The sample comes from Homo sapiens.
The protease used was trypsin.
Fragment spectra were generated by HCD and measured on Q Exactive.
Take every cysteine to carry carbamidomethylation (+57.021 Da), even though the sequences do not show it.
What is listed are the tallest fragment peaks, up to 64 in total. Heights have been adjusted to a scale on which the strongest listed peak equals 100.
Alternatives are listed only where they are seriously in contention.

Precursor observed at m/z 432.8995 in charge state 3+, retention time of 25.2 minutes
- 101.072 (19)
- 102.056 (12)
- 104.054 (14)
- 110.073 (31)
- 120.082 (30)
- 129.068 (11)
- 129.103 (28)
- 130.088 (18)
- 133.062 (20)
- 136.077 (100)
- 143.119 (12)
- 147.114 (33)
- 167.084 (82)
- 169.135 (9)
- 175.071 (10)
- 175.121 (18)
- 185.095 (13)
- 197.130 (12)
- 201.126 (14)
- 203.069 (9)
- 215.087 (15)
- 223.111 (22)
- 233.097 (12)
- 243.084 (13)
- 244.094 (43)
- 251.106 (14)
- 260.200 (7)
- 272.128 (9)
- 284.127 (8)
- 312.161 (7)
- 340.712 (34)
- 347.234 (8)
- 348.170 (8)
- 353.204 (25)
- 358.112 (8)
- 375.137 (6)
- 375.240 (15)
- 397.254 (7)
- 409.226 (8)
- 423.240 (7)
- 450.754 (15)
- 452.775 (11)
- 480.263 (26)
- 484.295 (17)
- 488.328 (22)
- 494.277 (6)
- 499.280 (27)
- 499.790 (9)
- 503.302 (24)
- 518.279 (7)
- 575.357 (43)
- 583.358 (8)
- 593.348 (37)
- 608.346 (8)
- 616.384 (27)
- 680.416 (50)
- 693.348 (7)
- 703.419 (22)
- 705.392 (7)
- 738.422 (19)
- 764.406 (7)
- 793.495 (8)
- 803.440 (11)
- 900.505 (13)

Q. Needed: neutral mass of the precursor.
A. That works out to 1295.677 Da: (m/z − 1.00728) × 3.

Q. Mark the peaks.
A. 147.114 = y1 | 260.200 = y2 | 347.234 = y3 | 484.295 = y4 | 583.358 = y5 | 680.416 = y6 | 340.712 = y6++ | 793.495 = y7 | 397.254 = y7++ | 129.103 = y1-H2O | 130.088 = y1-NH3 | 452.775 = y8-NH3++ | 243.084 = b2-H2O | 358.112 = b3-H2O | 102.056 = a1 | 233.097 = a2 | 375.137 = int(MDQ) | 101.072 = immonium Q | 104.054 = immonium M | 110.073 = immonium H

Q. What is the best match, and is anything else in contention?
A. EMDQLPVHSIK
Probability correct: 99%

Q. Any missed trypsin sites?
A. None were missed.

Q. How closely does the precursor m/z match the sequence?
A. The calculated m/z comes out at 432.8921, for an error of +17.2 ppm.

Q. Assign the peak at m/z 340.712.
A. m/z 340.712 is labelled y6++, which refers to the last 6 residues (PVHSIK), charge 2+.

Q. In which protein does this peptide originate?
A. General transcription factor 3C polypeptide 4 (GTF3C4, Q9UKN8), residues 365 to 375.